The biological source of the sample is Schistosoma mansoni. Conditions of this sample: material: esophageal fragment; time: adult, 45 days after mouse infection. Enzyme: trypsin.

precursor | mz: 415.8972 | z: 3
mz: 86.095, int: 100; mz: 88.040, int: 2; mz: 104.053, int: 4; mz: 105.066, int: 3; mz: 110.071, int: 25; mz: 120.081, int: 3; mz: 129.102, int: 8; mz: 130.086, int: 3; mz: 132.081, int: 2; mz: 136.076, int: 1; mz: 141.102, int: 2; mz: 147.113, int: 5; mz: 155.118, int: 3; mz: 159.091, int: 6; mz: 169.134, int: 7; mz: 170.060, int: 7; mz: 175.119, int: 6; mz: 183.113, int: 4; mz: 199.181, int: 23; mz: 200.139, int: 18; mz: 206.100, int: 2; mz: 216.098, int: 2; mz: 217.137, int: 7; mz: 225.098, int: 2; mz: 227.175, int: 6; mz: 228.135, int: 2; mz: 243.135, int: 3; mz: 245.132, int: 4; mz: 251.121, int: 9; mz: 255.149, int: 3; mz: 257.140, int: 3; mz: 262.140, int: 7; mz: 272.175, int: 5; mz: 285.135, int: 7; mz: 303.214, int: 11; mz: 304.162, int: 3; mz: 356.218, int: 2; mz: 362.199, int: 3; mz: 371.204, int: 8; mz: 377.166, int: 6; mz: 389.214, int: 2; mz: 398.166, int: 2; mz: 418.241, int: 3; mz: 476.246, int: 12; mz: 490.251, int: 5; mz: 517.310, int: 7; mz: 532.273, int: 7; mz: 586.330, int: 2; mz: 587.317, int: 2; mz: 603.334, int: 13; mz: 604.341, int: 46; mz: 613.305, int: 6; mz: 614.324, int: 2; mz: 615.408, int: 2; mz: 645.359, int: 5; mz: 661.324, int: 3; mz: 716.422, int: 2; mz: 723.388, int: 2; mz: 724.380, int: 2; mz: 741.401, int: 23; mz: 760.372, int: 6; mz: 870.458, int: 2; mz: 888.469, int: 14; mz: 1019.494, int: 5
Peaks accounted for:
86.095	immonium L/I
604.341	y5
110.071	immonium H
199.181	a2
741.401	y6
888.469	y7
303.214	y2
129.102	y1-H2O
371.204	y6^2
217.137	int. LM-CO
517.310	y4
285.135	int. FH
227.175	b2
147.113	y1
245.132	int. LM
104.053	immonium M
120.081	immonium F
362.199	y6-H2O^2
130.086	y1-NH3
418.241	y3
257.140	int. FH-CO
225.098	int. HS
723.388	y6-H2O
88.040	immonium D
586.330	y5-H2O
587.317	y5-NH3
724.380	y6-NH3
870.458	y7-H2O
Best hit: LLMFHSVDRK
Assignment confidence: 99%
Modified residues: none
Elemental formula: C56H92N16O14S
Calculated monoisotopic mass: 1244.6700 Da
Mass error: -0.2 ppm
Explained intensity: 65%
Cleavages seen: 8 of 9
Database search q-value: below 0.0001
Precursor neutral mass: 1244.670 Da